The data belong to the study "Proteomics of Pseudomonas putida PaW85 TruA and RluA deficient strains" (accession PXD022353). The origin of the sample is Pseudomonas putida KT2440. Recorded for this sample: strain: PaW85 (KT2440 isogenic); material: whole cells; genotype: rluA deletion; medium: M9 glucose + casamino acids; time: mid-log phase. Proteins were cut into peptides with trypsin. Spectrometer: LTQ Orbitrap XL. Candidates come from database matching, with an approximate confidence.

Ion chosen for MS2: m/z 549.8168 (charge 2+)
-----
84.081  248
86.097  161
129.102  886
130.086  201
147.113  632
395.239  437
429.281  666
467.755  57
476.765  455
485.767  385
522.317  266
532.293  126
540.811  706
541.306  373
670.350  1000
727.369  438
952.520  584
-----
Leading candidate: LGVREDGPKK
Certainty: 0.90
Mods: none; Calculated mass: 1097.6193 Da; Precursor error: -0.2 ppm; Explained intensity: 84%; Bonds covered: 3 of 9; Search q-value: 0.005; From protein: Enoyl-[acyl-carrier-protein] reductase [NADH] (fabV, Q88E33); Species: Pseudomonas putida; Measured neutral mass: 1097.619 Da; Order not fixed by the main ion series: L1-D6, P8-K9
Fragment ions: 84.081 = immonium K-NH3; 86.097 = immonium L/I; 129.102 = y1-H2O; 130.086 = y1-NH3; 147.113 = y1; 429.281 = y4; 467.755 = b9-H2O^2+; 476.765 = b9^2+; 540.811 = p-H2O^2+; 541.306 = p-NH3^2+; 670.350 = b6; 727.369 = b7; 952.520 = b9